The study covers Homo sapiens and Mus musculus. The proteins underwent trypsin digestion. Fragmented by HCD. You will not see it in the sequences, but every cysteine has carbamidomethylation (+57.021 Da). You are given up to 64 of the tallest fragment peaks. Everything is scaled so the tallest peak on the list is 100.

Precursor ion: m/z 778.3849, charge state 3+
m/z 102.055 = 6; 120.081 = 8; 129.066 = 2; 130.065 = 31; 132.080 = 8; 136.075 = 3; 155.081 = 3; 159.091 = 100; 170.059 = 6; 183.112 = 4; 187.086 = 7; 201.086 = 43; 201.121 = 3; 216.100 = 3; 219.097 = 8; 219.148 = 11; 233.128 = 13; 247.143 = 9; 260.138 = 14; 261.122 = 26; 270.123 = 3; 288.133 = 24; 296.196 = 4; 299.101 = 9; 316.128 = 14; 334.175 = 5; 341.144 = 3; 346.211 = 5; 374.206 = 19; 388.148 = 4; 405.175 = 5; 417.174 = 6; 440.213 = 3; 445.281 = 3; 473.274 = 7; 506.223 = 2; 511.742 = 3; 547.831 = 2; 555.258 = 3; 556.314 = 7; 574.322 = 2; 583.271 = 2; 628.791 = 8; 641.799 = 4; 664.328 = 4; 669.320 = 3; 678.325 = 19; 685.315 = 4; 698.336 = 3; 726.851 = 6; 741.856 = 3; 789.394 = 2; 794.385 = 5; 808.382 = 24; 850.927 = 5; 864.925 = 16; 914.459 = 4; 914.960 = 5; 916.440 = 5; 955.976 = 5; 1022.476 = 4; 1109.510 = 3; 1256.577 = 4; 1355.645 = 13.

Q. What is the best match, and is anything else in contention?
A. VFSPGPHGHPDQVPYIVTWEA (99%)

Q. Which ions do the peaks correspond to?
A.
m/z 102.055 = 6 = Imm-E; 120.081 = 8 = Imm-F; 129.066 = 2 = unknown; 130.065 = 31 = unknown; 132.080 = 8 = unknown; 136.075 = 3 = Imm-Y; 155.081 = 3 = int(PG); 159.091 = 100 = Imm-W; 170.059 = 6 = unknown; 183.112 = 4 = int(VT-H2O); 187.086 = 7 = unknown; 201.086 = 43 = y2-H2O; 201.121 = 3 = int(VT); 216.100 = 3 = unknown; 219.097 = 8 = y2; 219.148 = 11 = a2; 233.128 = 13 = int(PY-CO); 247.143 = 9 = b2; 260.138 = 14 = int(TW-CO); 261.122 = 26 = int(PY); 270.123 = 3 = int(TW-H2O); 288.133 = 24 = int(TW); 296.196 = 4 = unknown; 299.101 = 9 = unknown; 316.128 = 14 = int(WE); 334.175 = 5 = b3; 341.144 = 3 = int(PDQ); 346.211 = 5 = unknown; 374.206 = 19 = int(PYI); 388.148 = 4 = unknown; 405.175 = 5 = y3; 417.174 = 6 = int(TWE); 440.213 = 3 = int(PDQV); 445.281 = 3 = unknown; 473.274 = 7 = int(VPYI); 506.223 = 2 = y4; 511.742 = 3 = unknown; 547.831 = 2 = unknown; 555.258 = 3 = unknown; 556.314 = 7 = unknown; 574.322 = 2 = int(PYIVT); 583.271 = 2 = int(PGPHGH); 628.791 = 8 = b12++; 641.799 = 4 = unknown; 664.328 = 4 = unknown; 669.320 = 3 = b13-H2O++; 678.325 = 19 = b13++; 685.315 = 4 = unknown; 698.336 = 3 = unknown; 726.851 = 6 = b14++; 741.856 = 3 = unknown; 789.394 = 2 = unknown; 794.385 = 5 = unknown; 808.382 = 24 = b15++; 850.927 = 5 = unknown; 864.925 = 16 = b16++; 914.459 = 4 = b17++; 914.960 = 5 = b17++ isotope; 916.440 = 5 = b9; 955.976 = 5 = b18-H2O++; 1022.476 = 4 = unknown; 1109.510 = 3 = unknown; 1256.577 = 4 = b12; 1355.645 = 13 = b13.

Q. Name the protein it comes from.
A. Gag-Pol polyprotein (A0A240FAT1, Mus musculus), residues 68 to 88 (shared; other genes: 12).